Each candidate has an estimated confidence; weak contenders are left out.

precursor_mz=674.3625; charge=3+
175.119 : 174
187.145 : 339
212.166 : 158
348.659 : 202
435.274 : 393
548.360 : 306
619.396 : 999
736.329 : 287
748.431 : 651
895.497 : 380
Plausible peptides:
* NNNNSILLENFEAIFIR | 0.90
Elemental formula: C90H141N25O28; Precursor mass error: +13.8 ppm; Explained intensity: 75%; Measured neutral mass: 2020.066 Da; Residues the ladder does not order: N1-N10, F15-I16
Marked peaks:
175.119 : 174 = y1
187.145 : 339 = none
212.166 : 158 = none
348.659 : 202 = none
435.274 : 393 = y3
548.360 : 306 = y4
619.396 : 999 = y5
736.329 : 287 = none
748.431 : 651 = y6
895.497 : 380 = y7

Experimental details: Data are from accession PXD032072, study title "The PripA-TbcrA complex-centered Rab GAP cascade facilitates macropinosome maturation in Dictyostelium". The biological material was derived from Dictyostelium discoideum. The sample was digested using trypsin. Measured on Q Exactive (HCD).